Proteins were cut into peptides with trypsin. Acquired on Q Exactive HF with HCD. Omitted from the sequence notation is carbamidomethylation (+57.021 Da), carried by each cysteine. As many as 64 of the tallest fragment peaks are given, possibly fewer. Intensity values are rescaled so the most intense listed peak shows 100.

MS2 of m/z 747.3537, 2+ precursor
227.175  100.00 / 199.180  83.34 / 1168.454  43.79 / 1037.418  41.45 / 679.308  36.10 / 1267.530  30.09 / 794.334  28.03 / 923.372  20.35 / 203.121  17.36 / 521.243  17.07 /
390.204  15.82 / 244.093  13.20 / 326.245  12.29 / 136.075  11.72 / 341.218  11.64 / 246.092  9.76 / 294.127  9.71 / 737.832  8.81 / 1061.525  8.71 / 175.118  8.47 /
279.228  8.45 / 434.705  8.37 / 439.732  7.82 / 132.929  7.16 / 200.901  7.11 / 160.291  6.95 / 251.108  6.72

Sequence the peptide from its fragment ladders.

At charge 2+, a precursor m/z of 747.3537 gives a neutral mass of 1492.693 Da.

y series, read from the C-terminus, starting from water plus a proton (19.018):
y? 390.204: +371.186 = an open gap
y? 521.243: +131.039 = M
y? 679.308: +158.065 = a mass that would fit A + S, or G + T
y? 794.334: +115.026 = D
y? 923.372: +129.038 = E
y? 1037.418: +114.046 = N
y? 1168.454: +131.036 = M
y? 1267.530: +99.076 = V
From the last y ion to the intact peptide (MH+): 226.17 = maybe L/I + L/I

b ladder (N-terminus first), start = proton (1.007):
b2 227.175: +226.168 = maybe L/I + L/I
b3 326.245: +99.070 = V

What the steps support is <226.168>VMNED<158.065>M<371.186>; they leave the rest open.

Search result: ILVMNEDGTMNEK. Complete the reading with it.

The gap of 226.168 is IL, calculated 226.168.
The gap of 158.065 is GT, calculated 158.069.
The gap of 371.186 is NEK, calculated 371.180.
Its calculated mass is 1492.690 Da, and the precursor gives 1492.693.

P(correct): 99%
Peak annotations: a2 = 199.180, b2 = 227.175, int NE = 244.093, int MN = 246.092, b3 = 326.245, y3 = 390.204, y4 = 521.243, y6 = 679.308, y7 = 794.334, y8 = 923.372, y9 = 1037.418, y10 = 1168.454, y11 = 1267.530